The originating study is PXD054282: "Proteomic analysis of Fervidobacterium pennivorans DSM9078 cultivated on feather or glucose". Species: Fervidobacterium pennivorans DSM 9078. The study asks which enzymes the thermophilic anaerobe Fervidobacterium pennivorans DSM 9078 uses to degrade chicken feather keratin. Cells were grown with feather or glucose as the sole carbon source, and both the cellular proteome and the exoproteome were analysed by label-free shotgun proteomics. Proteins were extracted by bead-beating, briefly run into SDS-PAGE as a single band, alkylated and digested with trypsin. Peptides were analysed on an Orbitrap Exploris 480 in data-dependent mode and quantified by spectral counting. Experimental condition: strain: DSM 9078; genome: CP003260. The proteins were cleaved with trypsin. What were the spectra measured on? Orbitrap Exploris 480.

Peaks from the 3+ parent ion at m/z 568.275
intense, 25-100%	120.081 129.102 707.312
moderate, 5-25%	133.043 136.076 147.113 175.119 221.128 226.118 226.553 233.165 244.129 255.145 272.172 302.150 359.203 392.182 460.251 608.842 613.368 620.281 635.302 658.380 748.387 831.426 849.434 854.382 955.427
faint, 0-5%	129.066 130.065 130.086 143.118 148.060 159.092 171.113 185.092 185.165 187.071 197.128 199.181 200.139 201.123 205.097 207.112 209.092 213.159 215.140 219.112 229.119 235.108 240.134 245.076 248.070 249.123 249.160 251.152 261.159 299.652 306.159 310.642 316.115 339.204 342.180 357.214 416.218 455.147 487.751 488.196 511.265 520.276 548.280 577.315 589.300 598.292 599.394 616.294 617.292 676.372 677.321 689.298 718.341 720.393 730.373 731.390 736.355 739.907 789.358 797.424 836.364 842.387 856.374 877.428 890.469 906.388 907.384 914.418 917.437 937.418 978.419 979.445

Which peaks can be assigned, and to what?
120.08 Imm-F | 133.04 Imm-C(cam) | 136.08 Imm-Y | 175.12 y1 | 185.09 SP internal | 197.13 IT-18 internal | 201.12 DI-28 internal | 207.11 FS-28 internal | 215.14 IT internal | 221.13 TF-28 internal | 226.12 b2-18 | 229.12 DI internal | 235.11 FS internal | 244.13 b2 | 248.07 SC[Carbamidomethyl] internal | 249.12 TF internal | 255.15 y2-17 | 272.17 y2 | 310.64 y5^2 | 339.20 b3-18 | 342.18 y3-17 | 357.21 b3 | 359.20 y3 | 392.18 LYD internal | 416.22 b7-18^2 | 460.25 y4 | 520.28 b4 | 617.29 b5-18 | 620.28 y5 | 635.30 b5 | 689.30 y6-18 | 707.31 y6 | 720.39 a6 | 730.37 b6-18 | 748.39 b6 | 831.43 b7-18 | 836.36 y7-18 | 849.43 b7 | 854.38 y7 | 937.42 y8-18 | 955.43 y8

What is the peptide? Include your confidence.
DKLYDITFSC[Carbamidomethyl]TSPR
Chance of being right: 99%

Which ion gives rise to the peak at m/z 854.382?
The ion observed at m/z 854.382 is y7. It represents the last 7 residues (FSCTSPR), charge 1+.

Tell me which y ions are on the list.
y1, y2, y3, y4, y5, y6, y7 and y8.

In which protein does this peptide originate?
histidine kinase (Ferpe_1328, H9UD12), residues 394 to 407.